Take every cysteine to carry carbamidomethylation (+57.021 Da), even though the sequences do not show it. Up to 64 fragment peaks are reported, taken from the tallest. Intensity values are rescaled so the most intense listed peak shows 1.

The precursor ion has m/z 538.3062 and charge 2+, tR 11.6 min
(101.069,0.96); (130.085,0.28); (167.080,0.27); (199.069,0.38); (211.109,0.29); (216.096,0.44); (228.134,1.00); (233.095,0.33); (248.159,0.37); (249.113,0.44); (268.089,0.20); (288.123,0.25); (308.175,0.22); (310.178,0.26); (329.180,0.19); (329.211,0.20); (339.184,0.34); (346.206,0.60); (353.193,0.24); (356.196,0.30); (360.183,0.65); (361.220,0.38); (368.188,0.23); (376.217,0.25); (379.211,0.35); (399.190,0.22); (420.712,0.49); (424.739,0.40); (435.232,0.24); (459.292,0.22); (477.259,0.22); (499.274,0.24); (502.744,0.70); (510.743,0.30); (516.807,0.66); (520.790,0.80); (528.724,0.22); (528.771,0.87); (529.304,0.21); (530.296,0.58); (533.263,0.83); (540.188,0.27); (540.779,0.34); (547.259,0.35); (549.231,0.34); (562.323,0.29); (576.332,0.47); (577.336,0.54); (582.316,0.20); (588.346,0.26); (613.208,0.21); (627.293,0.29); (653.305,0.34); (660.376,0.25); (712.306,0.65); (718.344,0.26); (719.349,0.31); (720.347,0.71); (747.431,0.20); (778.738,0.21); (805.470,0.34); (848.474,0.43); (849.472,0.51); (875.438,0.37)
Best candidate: LNTK(+43.01)VTGATK
Reliability: 90%
Runners-up: none close
Calculated monoisotopic mass: 1074.6033 Da
Precursor mass error: -5.1 ppm
Backbone bonds with an ion: 7 of 9
Observed mass: 1074.598 Da
Ions assigned: 130.09 = y1-17, 211.11 = b2-17, 228.13 = b2, 248.16 = y2, 329.18 = b3, 376.22 = y4, 379.21 = b7^2, 424.74 = y8^2, 477.26 = y5, 529.30 = precursor-18^2, 576.33 = y6, 582.32 = b5-17, 747.43 = y7, 848.47 = y8

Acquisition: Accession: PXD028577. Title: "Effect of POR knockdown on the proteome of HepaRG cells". The material is from Homo sapiens. The sample: strain: HepaRG; material: differentiated HepaRG cells. Proteolysis was carried out with trypsin. What were the spectra measured on? 6550 iFunnel Q-TOF LC/MS.